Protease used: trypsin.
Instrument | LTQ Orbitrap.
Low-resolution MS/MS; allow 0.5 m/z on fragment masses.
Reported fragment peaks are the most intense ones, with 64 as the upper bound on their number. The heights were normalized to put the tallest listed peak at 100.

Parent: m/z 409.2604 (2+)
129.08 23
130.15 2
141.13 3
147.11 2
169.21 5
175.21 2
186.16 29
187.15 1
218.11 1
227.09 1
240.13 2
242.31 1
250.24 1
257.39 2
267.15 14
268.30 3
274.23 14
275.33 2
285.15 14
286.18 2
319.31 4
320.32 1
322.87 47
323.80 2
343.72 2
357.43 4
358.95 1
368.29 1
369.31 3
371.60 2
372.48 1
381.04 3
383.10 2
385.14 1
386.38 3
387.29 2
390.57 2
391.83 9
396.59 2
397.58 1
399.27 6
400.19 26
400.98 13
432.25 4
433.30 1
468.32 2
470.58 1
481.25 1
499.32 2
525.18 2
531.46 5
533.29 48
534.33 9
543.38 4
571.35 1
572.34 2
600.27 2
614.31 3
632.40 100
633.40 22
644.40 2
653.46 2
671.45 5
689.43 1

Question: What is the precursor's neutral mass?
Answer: Computed: 816.506 Da. Method: (m/z − 1.00728) × 2.

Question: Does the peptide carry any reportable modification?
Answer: No, none to report.

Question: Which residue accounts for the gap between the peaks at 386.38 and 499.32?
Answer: The residue mass of leucine or isoleucine (L/I) is 113.08, which matches the gap of 112.94.

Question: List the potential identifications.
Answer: GKVTITAK (prob. 99%)

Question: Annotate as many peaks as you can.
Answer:
319.31 y_3
432.25 y_4
533.29 y_5
632.40 y_6
186.16 b_2
285.15 b_3
386.38 b_4
499.32 b_5
600.27 b_6
671.45 b_7
129.08 y_1-H2O
169.21 b_2-NH3
369.31 b_4-NH3
267.15 b_3-H2O or y_5^2
400.19 parent-H2O^2
433.30 y_4 M+1
534.33 y_5 M+1
633.40 y_6 M+1

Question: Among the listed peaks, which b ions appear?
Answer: b2, b3, b4, b5, b6 and b7.